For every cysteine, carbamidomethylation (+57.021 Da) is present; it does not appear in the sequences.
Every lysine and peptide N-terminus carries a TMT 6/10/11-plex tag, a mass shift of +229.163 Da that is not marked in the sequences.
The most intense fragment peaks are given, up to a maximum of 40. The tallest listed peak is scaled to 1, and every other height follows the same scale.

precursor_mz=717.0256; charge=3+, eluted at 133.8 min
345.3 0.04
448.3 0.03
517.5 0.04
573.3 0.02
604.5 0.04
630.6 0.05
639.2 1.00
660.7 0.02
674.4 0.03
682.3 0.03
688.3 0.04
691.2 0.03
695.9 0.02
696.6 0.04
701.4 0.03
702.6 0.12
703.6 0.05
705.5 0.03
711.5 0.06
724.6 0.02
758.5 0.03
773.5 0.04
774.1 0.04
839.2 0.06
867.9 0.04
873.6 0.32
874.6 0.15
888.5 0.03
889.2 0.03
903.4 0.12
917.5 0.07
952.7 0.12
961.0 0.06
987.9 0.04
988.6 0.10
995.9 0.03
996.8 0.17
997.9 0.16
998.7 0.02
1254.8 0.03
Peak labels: -
Match: no confident match
Measured neutral mass: 2148.055 Da

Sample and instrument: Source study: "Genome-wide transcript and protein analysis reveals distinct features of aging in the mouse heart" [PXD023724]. Species of origin: Mus musculus. Experimental condition: strain: Diversity Outbred; material: heart; mixed in run: 10 mice of ages 6, 12 and 18 months, both sexes. Digested with trypsin. Precursors were fragmented using CID; instrument: Orbitrap Fusion. The fragment scans are low resolution (about ±0.5 m/z).